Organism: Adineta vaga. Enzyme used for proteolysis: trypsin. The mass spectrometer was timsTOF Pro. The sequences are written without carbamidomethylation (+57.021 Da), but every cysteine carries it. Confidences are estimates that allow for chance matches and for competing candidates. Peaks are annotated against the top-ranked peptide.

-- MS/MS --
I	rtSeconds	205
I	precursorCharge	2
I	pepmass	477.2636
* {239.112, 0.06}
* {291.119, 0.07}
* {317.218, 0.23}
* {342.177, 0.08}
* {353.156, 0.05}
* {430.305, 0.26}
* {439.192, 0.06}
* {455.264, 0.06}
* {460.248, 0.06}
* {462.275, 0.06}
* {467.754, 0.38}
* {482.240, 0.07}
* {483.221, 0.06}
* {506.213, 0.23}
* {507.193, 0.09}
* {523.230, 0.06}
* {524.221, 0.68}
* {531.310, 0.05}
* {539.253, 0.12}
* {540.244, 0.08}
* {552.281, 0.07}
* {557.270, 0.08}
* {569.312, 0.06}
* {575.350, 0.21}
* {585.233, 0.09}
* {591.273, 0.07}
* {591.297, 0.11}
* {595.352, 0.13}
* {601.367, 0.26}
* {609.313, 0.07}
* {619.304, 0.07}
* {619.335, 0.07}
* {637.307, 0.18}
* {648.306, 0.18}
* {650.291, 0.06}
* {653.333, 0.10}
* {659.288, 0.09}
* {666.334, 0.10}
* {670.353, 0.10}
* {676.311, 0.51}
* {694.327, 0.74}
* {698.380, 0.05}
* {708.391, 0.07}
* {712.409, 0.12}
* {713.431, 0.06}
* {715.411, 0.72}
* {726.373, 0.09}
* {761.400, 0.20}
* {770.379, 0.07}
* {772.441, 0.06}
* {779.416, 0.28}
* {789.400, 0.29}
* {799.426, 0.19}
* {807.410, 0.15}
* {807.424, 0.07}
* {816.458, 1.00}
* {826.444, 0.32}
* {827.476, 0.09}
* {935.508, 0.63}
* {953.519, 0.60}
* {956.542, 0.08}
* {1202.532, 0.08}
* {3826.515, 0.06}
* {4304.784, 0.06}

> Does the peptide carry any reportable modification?
No, nothing to report.

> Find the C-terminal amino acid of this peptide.
Lysine, symbol K.

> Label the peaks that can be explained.
239.112 b2, 317.218 y3, 342.177 int(GNLG), 353.156 b3, 430.305 y4, 506.213 b5-H2O, 507.193 b5-NH3, 524.221 b5, 601.367 y6, 609.313 a6, 637.307 b6, 666.334 a7, 676.311 b7-H2O, 694.327 b7, 698.380 y7-NH3, 715.411 y7, 779.416 a8, 789.400 b8-H2O, 799.426 y8-NH3, 807.410 b8, 816.458 y8, 953.519 prec

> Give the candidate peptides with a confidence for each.
HTNGNLGLK (prob. 99%)

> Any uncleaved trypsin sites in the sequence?
Missed cleavages: none.

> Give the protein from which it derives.
Organic hydroperoxide resistance protein (EDS130_LOCUS22203, A0A814S4K8, Adineta ricciae), residues 114 to 122; number of other genes with the same peptide: 1.